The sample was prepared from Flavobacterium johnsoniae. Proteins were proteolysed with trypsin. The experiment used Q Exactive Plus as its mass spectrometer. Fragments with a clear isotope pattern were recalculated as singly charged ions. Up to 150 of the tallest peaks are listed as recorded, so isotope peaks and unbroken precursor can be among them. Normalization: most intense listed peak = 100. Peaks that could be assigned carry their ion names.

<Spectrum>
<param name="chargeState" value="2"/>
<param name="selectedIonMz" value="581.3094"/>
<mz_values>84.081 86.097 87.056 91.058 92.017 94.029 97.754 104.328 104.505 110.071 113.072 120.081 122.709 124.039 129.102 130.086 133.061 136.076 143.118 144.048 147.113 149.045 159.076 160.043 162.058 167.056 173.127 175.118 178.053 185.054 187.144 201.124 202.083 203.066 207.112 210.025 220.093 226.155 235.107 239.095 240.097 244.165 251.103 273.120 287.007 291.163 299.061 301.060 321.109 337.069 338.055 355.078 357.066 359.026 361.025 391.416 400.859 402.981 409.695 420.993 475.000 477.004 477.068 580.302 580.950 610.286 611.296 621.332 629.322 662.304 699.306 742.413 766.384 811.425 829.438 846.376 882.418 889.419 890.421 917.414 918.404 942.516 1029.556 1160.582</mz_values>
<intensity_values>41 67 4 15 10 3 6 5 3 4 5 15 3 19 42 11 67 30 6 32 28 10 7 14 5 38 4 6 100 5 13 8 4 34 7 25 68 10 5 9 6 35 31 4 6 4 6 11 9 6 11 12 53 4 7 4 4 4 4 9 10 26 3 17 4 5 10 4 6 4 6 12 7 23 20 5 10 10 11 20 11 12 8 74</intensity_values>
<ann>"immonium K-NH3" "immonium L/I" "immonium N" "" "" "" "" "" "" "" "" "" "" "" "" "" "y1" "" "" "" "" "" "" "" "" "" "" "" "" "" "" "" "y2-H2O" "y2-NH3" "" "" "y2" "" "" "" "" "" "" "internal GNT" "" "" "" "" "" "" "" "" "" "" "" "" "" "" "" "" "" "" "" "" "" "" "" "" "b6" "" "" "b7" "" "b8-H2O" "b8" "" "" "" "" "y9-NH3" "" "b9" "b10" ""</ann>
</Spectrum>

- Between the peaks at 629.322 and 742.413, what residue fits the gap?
  The peaks are 113.091 apart, matching leucine or isoleucine (L/I) with residue mass 113.084.

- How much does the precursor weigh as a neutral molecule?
  Computed: 1160.604 Da. Method: (m/z − 1.00728) × 2.

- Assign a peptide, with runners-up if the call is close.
  KVGNTELSISN, probability 0.99

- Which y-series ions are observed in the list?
  y1 and y2.

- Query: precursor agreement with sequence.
  theoretical_mz=581.3091; error=+0.5 ppm.

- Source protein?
  T9SS sorting signal type C domain-containing protein (SAMN05444388_1341, A0A1M5WDX0), residues 425 to 435.

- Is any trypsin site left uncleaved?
  missed=1; after K1.